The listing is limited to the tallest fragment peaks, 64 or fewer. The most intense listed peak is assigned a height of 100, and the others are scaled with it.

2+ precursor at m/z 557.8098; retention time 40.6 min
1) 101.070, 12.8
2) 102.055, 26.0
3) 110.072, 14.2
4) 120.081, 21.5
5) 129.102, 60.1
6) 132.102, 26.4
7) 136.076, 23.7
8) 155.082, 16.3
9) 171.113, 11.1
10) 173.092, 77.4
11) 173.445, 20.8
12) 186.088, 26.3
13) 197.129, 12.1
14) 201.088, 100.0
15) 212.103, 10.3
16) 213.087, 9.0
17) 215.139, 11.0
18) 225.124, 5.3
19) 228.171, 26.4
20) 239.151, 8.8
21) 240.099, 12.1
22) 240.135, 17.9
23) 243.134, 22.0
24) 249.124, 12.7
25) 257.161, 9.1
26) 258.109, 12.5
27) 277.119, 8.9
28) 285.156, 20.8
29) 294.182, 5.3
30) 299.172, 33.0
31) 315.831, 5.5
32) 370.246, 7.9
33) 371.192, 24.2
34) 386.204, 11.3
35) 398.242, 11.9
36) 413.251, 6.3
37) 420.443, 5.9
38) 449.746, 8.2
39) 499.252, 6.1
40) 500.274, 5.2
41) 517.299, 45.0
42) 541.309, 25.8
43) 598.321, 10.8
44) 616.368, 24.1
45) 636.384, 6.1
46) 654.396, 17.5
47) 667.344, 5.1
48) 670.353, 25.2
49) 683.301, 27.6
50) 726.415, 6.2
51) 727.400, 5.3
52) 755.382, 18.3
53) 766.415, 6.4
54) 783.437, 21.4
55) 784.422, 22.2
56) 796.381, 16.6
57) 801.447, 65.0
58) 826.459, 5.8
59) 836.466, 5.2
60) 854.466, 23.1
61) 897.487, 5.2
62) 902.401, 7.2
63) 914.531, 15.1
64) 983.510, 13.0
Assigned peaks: 101.070: imm Q, 102.055: imm E, 132.102: y(1), 171.113: int(IG), 173.092: a(2), 186.088: int(GQ), 201.088: b(2), 228.171: int(VK), 240.099: int(QE-18), 243.134: y(2)-18, 257.161: int(KQ), 258.109: int(QE), 285.156: int(GQV), 299.172: int(IGQ), 371.192: b(4), 386.204: int(KQE), 398.242: int(IGQV), 413.251: int(GQVK), 499.252: b(5), 500.274: y(4)-17, 517.299: y(4), 598.321: b(6), 616.368: y(5), 726.415: b(7), 727.400: y(6)-17, 783.437: y(7)-18, 784.422: y(7)-17, 801.447: y(7), 836.466: b(8)-18, 854.466: b(8), 914.531: y(8), 983.510: b(9)
Best candidate: AEIGQVKQEL [firm]
Formula: C48H83N13O17; Calculated mass: 1113.6030 Da; Intensity explained: 62%; Bonds covered: 8 of 9; Protein match: ELKS/Rab6-interacting/CAST family member 1 (ERC1, Q8IUD2); Organism: Homo sapiens; Precursor neutral mass: 1113.605 Da; Residues the ladder does not order: A1-E2

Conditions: Biological source: Homo sapiens. The peptides were measured without protease digestion. MS/MS acquired on Orbitrap Fusion.